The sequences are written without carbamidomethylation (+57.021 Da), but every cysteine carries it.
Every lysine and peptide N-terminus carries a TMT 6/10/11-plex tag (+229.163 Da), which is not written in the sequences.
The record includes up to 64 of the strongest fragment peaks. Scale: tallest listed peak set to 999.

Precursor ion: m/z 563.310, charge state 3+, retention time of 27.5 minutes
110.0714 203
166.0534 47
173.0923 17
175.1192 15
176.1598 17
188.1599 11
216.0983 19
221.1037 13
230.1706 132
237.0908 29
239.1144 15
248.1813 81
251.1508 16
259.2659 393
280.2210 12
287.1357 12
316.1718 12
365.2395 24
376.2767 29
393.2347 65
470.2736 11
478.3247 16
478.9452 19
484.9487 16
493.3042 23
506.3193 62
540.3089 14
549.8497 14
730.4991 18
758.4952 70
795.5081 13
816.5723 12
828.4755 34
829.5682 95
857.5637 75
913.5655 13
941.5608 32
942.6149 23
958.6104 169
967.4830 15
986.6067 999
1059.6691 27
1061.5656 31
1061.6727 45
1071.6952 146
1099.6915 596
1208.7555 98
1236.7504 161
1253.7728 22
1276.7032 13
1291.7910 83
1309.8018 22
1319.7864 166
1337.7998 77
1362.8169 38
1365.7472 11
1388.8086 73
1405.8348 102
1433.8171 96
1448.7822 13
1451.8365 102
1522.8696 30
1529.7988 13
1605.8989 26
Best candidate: KGNVEIHTNAM[Oxidation]
Est. probability: 98%
Mods: oxidation on M11
Elemental formula: C66[13C]8H124N18[15N]2O22S
Calculated mass: 1686.9129 Da
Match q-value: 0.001
Taxon: Bacillus subtilis
Precursor neutral mass: 1686.908 Da
Cleavage: one end was not made by the enzyme
Residues whose order the peaks leave open: K1-N3
Fragment ions:
110.0714 203 immonium H
166.0534 47 y1
173.0923 17 y2-CH4SO
175.1192 15 none
176.1598 17 none
188.1599 11 none
216.0983 19 int. TN
221.1037 13 int. HT-H2O
230.1706 132 whole tag
237.0908 29 y2
239.1144 15 int. HT
248.1813 81 none
251.1508 16 int. IH
259.2659 393 none
280.2210 12 none
287.1357 12 y3-CH4SO
316.1718 12 none
365.2395 24 none
376.2767 29 none
393.2347 65 none
470.2736 11 none
478.3247 16 none
478.9452 19 none
484.9487 16 none
493.3042 23 none
506.3193 62 none
540.3089 14 none
549.8497 14 none
730.4991 18 a3
758.4952 70 b3
795.5081 13 none
816.5723 12 none
828.4755 34 none
829.5682 95 a4
857.5637 75 b4
913.5655 13 none
941.5608 32 none
942.6149 23 none
958.6104 169 a5
967.4830 15 none
986.6067 999 b5
1059.6691 27 none
1061.5656 31 none
1061.6727 45 none
1071.6952 146 a6
1099.6915 596 b6
1208.7555 98 a7
1236.7504 161 b7
1253.7728 22 none
1276.7032 13 none
1291.7910 83 none
1309.8018 22 a8
1319.7864 166 b8-H2O
1337.7998 77 b8
1362.8169 38 none
1365.7472 11 none
1388.8086 73 none
1405.8348 102 none
1433.8171 96 none
1448.7822 13 none
1451.8365 102 b9
1522.8696 30 b10
1529.7988 13 none
1605.8989 26 none

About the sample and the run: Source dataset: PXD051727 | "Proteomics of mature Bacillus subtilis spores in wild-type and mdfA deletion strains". The sample is from Bacillus subtilis PY79. Sample conditions: strain: PY79; material: mature spores; extract: high pH reversed-phase peptide fraction; fraction: 4. Digestion of the proteins employed trypsin. These spectra were measured on Orbitrap Fusion.